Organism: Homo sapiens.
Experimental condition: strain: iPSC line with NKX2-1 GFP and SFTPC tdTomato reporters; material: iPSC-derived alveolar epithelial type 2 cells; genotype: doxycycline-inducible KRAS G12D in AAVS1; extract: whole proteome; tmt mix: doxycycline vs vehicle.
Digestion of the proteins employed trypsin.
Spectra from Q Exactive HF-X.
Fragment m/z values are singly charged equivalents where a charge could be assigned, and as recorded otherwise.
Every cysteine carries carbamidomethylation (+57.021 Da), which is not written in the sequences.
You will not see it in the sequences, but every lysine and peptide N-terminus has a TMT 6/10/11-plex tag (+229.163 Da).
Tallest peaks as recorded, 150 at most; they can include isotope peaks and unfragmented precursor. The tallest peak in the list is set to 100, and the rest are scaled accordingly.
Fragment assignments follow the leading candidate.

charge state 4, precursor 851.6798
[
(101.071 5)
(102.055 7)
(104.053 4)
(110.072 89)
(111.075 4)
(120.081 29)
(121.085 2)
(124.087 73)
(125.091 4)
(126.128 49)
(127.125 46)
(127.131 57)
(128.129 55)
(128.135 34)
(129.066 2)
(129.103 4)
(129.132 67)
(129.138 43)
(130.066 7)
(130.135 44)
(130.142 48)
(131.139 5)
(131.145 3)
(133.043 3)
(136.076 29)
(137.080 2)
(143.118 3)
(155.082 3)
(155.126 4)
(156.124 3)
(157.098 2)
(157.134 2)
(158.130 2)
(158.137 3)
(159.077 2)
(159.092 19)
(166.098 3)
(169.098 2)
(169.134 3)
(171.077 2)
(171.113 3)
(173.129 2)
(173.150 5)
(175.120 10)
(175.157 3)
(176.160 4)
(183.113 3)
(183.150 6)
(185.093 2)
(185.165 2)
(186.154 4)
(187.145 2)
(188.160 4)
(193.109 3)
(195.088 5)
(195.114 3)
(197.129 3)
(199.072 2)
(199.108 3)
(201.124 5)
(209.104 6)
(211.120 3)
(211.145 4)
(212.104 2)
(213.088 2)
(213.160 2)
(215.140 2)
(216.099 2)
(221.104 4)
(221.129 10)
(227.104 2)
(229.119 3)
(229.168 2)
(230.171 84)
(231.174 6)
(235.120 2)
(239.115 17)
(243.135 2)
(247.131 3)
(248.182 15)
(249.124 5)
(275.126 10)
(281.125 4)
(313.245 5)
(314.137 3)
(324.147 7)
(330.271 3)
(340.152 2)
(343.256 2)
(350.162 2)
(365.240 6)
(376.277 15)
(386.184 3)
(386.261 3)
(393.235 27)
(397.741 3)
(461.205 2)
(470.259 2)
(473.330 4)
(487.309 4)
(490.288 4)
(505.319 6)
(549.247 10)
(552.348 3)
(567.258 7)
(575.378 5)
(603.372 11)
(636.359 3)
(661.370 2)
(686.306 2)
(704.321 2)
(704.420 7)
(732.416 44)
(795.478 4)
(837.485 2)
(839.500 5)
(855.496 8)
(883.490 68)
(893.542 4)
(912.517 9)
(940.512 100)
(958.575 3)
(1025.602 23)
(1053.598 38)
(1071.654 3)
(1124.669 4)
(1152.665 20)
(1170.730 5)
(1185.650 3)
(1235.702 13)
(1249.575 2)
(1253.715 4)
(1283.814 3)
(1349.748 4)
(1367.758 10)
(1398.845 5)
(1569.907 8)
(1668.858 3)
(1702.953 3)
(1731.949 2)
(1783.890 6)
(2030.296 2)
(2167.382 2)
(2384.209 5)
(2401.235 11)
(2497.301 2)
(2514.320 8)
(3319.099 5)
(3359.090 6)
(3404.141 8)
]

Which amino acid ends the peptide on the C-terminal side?
Y, tyrosine.

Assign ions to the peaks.
E immonium = 102.055, M immonium = 104.053, H immonium = 110.072, H immonium isotope = 111.075, F immonium = 120.081, F immonium isotope = 121.085, reporter = 126.128, reporter = 127.125, reporter = 127.131, reporter = 128.129, reporter = 128.135, reporter = 129.132, reporter = 129.138, reporter = 130.135, reporter = 130.142, reporter = 131.139, reporter = 131.145, Y immonium = 136.076, Y immonium isotope = 137.080, W immonium = 159.092, whole tag = 230.171, whole tag isotope = 231.174, y4-18(2+) = 275.126, a1 = 365.240, internal HTF = 386.184, b1 = 393.235, internal WHH = 461.205, b2 = 490.288, y4-18 = 549.247, y4 = 567.258, a3 = 575.378, b3 = 603.372, y5-18 = 686.306, y5 = 704.321, a4 = 704.420, b4 = 732.416, a8 = 1124.669, b8 = 1152.665, b9-18 = 1235.702, b9 = 1253.715, b10-18 = 1349.748, b10 = 1367.758, b12 = 1668.858, b13 = 1783.890, b16-17 = 2384.209, b16 = 2401.235, b17-17 = 2497.301, b17 = 2514.320

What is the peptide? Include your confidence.
YPIEHGIITNWDDMEKIWHHTFY
Chance of being right: 99%

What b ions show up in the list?
b1, b2, b3, b4, b8, b9, b10, b12, b13, b16 and b17.